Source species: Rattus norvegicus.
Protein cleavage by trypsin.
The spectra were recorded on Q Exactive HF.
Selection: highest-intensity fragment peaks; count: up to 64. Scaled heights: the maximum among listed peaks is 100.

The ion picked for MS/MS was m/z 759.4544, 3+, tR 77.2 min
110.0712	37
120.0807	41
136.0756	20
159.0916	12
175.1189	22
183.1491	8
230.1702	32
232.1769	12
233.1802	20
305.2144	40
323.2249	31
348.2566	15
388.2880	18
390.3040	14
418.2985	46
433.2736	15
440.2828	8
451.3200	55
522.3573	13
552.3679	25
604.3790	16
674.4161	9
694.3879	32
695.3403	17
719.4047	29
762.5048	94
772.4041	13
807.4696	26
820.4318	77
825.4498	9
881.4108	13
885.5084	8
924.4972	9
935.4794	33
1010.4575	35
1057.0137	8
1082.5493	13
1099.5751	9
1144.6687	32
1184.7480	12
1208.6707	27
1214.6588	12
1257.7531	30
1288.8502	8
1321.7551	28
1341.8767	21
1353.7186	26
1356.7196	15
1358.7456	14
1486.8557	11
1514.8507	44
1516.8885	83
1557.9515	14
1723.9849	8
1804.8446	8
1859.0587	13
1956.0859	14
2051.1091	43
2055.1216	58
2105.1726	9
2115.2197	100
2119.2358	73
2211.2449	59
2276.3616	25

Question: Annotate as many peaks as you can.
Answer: 451.3200 y1, 552.3679 y2, 762.5048 y4, 1341.8767 y6, 1557.9515 y8, 1859.0587 y10, 418.2985 b1, 604.3790 b2, 719.4047 b3, 935.4794 b5, 1082.5493 b6, 1514.8507 b7, 390.3040 a1, 1486.8557 a7, 2276.3616 p, 120.0807 imm(F), 159.0916 imm(W), 305.2144 tag ion

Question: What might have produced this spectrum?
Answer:
1. (tmtpro)-LWDTDFK(tmtpro)PITK(tmtpro), firm